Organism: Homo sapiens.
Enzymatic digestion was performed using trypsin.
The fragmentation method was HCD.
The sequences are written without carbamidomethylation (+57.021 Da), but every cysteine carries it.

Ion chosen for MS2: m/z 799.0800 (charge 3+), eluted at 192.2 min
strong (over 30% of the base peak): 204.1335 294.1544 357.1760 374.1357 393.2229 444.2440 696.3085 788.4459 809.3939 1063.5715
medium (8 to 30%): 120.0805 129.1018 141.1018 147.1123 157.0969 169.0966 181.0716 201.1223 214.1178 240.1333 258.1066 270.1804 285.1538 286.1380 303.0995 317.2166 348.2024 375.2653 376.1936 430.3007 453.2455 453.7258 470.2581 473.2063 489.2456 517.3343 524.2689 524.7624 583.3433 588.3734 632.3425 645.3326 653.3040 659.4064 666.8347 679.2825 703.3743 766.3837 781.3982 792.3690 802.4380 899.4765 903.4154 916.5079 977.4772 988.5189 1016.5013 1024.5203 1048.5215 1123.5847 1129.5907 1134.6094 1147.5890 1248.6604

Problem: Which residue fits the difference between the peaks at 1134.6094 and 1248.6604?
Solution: gap=114.0510; residue=asparagine (N); residue mass=114.0429

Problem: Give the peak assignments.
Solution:
mz,ion
147.1123,y1 +K
204.1335,y2 +G
317.2166,y3 +L
430.3007,y4 +L
517.3343,y5 +S
588.3734,y6 +A
659.4064,y7 +A
788.4459,y8 +E
916.5079,y9 +Q
1063.5715,y10 +F
1134.6094,y11 +A
1248.6604,y12 +N
181.0716,b1 +[Carbamyl]-H
294.1544,b2 +L
393.2229,b3 +V
524.2689,b4 +M
696.3085,b6 +GD
809.3939,b7 +I
453.7258,b8^2 +P
977.4772,b9 +A
489.2456,b9^2
1048.5215,b10 +A
524.7624,b10^2
1147.5890,b11 +V
666.8347,b13^2 +NA
129.1018,y1-H2O
899.4765,y9-NH3
1129.5907,b11-H2O
781.3982,a7
141.1018,PA-CO internal
169.0966,PA internal
201.1223,SL internal
214.1178,VN internal
240.1333,PAA internal
258.1066,QE internal
285.1538,AVN internal
286.1380,GDI internal
453.2455,PAAVN internal
120.0805,F immonium

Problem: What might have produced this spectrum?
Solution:
- [Carbamyl]-HLVMGDIPAAVNAFQEAASLLGK - 0.99

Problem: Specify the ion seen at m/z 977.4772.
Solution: m/z 977.4772 is labelled b9, which refers to the first 9 residues (HLVMGDIPA), charge 1+.

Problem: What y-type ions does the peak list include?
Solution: y1, y2, y3, y4, y5, y6, y7, y8, y9, y10, y11 and y12.

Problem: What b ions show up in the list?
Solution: b1, b2, b3, b4, b6, b7, b8, b9, b10, b11 and b13.

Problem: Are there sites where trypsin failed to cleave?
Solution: Count: 0.